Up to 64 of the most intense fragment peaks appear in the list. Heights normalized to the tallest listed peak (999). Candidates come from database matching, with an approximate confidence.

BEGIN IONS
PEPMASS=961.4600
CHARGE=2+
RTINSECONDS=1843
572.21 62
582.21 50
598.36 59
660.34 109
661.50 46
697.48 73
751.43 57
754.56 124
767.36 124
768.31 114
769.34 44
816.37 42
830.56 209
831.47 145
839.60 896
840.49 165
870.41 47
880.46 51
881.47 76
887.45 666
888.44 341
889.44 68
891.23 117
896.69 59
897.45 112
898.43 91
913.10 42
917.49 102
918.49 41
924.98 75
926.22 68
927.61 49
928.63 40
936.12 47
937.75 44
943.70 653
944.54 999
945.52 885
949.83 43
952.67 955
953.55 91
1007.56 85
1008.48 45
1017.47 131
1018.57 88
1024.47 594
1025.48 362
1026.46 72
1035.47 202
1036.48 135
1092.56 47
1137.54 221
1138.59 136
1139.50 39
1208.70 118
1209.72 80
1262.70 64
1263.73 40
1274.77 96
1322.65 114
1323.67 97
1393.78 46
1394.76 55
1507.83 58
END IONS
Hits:
#1 EDGINANALHGGLNQNER, confident
Elemental formula: C77H124N28O30
Theoretical neutral mass: 1920.9038 Da
Mass error: +0.8 ppm
Backbone bonds with an ion: 10 of 17
Protein: RNA helicase (CHLRE_03g158750v5, A0A2K3DW82)
Organism: Chlamydomonas reinhardtii
Precursor neutral mass: 1920.905 Da
Labelled peaks: precursor-H2O²⁺ = 952.67, y16²⁺ = 839.60, y8 = 887.45, y9 = 1024.47, y9 M+1 = 1025.48, y8 M+1 = 888.44, y10 = 1137.54, y7 or y16-H2O²⁺ = 830.56, b10 = 1035.47, y10 M+1 = 1138.59, b10 M+1 = 1036.48, b10-H2O = 1017.47, y14²⁺ = 754.56, b8-H2O = 767.36, y11 = 1208.70, y12 = 1322.65, y5 = 660.34, y12 M+1 = 1323.67, b10-H2O M+1 = 1018.57, y9-NH3 or a10 = 1007.56, y11 M+1 = 1209.72, b9-NH3 = 881.47, b13 = 1262.70, a6 = 572.21, y14 = 1507.83, b9-H2O = 880.46, b6-H2O = 582.21, b11 = 1092.56, y13 = 1393.78, y5 M+1 = 661.50, b13 M+1 = 1263.73

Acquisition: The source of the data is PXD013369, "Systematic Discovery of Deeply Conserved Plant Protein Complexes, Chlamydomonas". The sample analysed here came from Chlamydomonas reinhardtii. Sample details: run type: fraction series; material: whole cells; fraction: 50. Protein digestion was performed with trypsin. Peptide fragmentation: CID. Fragment masses are of low resolution, good to about 0.5 m/z.